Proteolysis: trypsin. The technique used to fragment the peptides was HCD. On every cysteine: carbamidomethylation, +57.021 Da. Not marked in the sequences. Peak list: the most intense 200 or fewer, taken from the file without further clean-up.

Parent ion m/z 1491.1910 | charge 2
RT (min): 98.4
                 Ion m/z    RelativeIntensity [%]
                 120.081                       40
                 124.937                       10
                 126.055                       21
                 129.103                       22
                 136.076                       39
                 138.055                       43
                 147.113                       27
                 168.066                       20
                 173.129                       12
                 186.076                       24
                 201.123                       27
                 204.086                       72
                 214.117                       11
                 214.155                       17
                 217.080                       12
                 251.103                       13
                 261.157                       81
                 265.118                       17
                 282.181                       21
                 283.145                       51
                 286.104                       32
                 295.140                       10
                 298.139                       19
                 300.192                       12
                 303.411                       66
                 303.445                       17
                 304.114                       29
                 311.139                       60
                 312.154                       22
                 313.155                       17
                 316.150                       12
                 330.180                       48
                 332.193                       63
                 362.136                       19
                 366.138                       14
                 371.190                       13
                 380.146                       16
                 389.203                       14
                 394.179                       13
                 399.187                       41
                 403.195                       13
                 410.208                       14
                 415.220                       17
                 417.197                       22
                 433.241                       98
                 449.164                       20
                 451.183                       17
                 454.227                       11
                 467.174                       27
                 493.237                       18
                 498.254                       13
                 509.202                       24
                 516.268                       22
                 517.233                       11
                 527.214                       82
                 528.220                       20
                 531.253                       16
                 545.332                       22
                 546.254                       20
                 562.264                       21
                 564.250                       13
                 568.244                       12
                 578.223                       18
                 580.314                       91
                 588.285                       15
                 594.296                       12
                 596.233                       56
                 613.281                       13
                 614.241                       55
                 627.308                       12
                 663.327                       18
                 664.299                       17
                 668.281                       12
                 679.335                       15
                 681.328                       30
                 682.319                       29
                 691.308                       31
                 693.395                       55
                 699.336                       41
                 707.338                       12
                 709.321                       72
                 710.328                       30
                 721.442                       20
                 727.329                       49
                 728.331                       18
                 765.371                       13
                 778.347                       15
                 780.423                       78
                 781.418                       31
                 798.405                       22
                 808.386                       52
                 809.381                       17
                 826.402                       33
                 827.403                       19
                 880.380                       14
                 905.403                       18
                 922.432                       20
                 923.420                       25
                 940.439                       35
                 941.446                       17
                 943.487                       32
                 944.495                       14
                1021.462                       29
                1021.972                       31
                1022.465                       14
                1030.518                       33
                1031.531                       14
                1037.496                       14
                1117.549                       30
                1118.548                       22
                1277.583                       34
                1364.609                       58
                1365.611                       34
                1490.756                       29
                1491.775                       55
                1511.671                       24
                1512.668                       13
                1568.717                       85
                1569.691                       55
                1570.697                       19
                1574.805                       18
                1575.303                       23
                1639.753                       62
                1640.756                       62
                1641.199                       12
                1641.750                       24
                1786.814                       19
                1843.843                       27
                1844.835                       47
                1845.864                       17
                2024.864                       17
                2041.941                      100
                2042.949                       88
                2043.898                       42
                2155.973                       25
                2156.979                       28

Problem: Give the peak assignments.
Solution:
immonium F: 120.081
y(1)-H2O+: 129.103
immonium Y: 136.076
y(1)+: 147.113
int. SI-CO: 173.129
int. SI: 201.123
int. VN: 214.117
int. TD: 217.080
int. SY: 251.103
y(2)+: 261.157
int. YT: 265.118
int. SIV-H2O: 282.181
a(2)+: 283.145
int. TDS-H2O: 286.104
int. DSI-H2O: 298.139
int. SIV: 300.192
int. TDS: 304.114
b(2)+: 311.139
int. DSI: 316.150
y(3)+: 332.193
int. YTD-H2O: 362.136
int. YTD: 380.146
b(3)-H2O+: 394.179
int. PTGF: 403.195
int. DSIV: 415.220
int. TDSI: 417.197
y(4)+: 433.241
int. YTDS: 467.174
b(4)-H2O+: 509.202
b(4)+: 527.214
b(4)+ M+1: 528.220
int. PTGFAG: 531.253
y(5)+: 580.314
b(5)-H2O+: 596.233
b(5)+: 614.241
y(6)+: 693.395
a(6)+: 699.336
b(6)-H2O+: 709.321
b(6)-H2O+ M+1: 710.328
b(6)+: 727.329
b(6)+ M+1: 728.331
y(7)+: 780.423
a(7)+: 798.405
b(7)-H2O+: 808.386
b(7)+: 826.402
b(7)+ M+1: 827.403
y(17)++: 922.432
b(8)-NH3+: 923.420
b(8)+: 940.439
b(8)+ M+1: 941.446
y(8)+: 943.487
y(8)+ M+1: 944.495
y(19)++: 1021.462
y(19)++ M+1: 1021.972
y(19)++ M+2: 1022.465
y(9)+: 1030.518
b(9)+: 1037.496
y(10)+: 1117.549
y(10)+ M+1: 1118.548
y(11)+: 1277.583
y(12)+: 1364.609
y(12)+ M+1: 1365.611
y(13)+: 1511.671
y(13)+ M+1: 1512.668
y(14)+: 1568.717
y(15)+: 1639.753
y(15)+ M+1: 1640.756
y(15)+ M+2: 1641.750
y(16)+: 1786.814
y(17)+: 1843.843
y(17)+ M+1: 1844.835
y(19)+: 2041.941
y(19)+ M+1: 2042.949
y(20)+: 2155.973
y(20)+ M+1: 2156.979

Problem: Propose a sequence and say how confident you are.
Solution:
1) FYTDSIVNPTGFAGFSCSSYSLFTANK: 99%

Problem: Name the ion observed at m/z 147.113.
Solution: m/z 147.113 corresponds to y(1)+, i.e. the last residue (K), charge 1+.

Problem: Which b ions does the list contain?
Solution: b2, b4, b5, b6, b7, b8 and b9.